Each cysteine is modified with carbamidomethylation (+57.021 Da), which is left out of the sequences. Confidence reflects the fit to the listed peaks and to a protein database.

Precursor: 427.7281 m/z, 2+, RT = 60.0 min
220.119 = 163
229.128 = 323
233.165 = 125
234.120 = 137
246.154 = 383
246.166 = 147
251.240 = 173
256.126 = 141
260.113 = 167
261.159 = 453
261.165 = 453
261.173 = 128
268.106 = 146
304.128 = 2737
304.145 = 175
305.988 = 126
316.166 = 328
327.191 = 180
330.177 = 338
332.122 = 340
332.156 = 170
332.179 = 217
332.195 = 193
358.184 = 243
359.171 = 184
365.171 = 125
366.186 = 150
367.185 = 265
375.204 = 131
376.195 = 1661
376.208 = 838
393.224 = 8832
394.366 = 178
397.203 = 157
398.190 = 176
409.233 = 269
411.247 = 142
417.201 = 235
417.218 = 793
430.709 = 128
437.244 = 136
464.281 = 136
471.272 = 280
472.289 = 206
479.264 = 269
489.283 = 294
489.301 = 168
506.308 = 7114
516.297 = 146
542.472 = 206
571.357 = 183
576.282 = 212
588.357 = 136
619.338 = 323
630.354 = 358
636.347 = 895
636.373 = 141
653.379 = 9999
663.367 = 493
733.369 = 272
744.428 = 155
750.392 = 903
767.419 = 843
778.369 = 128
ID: SNFLFAR [near certain]
Monoisotopic mass: 853.4446 Da
Precursor mass error: -3.5 ppm
Matched intensity: 71%
Backbone bonds with an ion: 5 of 6
Species: Schizosaccharomyces pombe
Peak annotations: y5 (653.379); y3 (393.224); y4 (506.308); y3-NH3 (376.195); y6-NH3 (750.392); y5-NH3 (636.347); y6 (767.419); int. FL (261.159); y2 (246.154); b3-NH3 (332.122); y2-NH3 (229.128); y4-NH3 (489.283); int. FLFA (479.264); int. LFA (332.195); y5^2+ (327.191); int. NFL (375.204); int. FL-CO (233.165)

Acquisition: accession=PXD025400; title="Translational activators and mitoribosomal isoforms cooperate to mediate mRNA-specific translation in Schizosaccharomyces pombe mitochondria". Sample source (organism): Schizosaccharomyces pombe 927. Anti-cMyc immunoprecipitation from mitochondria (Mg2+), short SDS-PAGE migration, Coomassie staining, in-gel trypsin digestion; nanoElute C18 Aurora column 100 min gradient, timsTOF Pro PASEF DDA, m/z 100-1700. The sample: material: mitochondria; extract: anti-cMyc immunoprecipitate. Enzyme: trypsin. Mass spectrometer: timsTOF Pro.